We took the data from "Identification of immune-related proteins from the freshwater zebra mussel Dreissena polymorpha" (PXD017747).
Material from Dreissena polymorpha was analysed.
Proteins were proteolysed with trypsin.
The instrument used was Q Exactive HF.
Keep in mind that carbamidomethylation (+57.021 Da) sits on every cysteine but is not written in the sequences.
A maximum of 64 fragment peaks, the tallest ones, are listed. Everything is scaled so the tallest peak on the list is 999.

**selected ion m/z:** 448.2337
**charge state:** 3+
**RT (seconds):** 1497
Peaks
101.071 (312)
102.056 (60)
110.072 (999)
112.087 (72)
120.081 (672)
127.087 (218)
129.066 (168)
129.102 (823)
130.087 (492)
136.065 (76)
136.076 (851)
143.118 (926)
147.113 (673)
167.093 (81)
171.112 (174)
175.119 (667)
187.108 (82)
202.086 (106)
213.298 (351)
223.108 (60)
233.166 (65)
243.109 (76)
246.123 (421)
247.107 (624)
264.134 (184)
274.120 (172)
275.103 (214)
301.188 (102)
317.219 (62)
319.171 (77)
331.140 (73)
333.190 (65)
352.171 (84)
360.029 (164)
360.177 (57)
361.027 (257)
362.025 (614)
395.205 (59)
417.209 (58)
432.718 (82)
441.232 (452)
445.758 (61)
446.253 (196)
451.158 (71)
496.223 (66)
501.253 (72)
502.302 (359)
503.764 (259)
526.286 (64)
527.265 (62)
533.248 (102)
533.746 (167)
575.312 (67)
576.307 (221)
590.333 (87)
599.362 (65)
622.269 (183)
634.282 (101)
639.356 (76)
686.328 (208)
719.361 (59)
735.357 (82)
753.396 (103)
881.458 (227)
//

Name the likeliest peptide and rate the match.
QYGIGANHGQGIK
Reliability: confident, 99%

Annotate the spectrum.
y1 147.113 | y3 317.219 | y5 502.302 | y6 639.356 | y7 753.396 | y9 881.458 | y9 2+ 441.232 | y11 2+ 526.286 | y1-H2O 129.102 | y1-NH3 130.087 | y9-NH3 2+ 432.718 | b2-H2O 274.120 | b2-NH3 275.103 | b3-H2O 331.140 | b5-H2O 501.253 | b7-H2O 686.328 | b11-H2O 2+ 533.248 | b11-NH3 2+ 533.746 | a1 101.071 | a2 264.134 | internal GA 129.066 | internal GI-CO 143.118 | internal GI 171.112 | internal GAN 243.109 | immonium H 110.072 | immonium Y 136.076

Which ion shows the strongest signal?
The peak at m/z 110.072 comes from immonium H, that is, the immonium ion of histidine.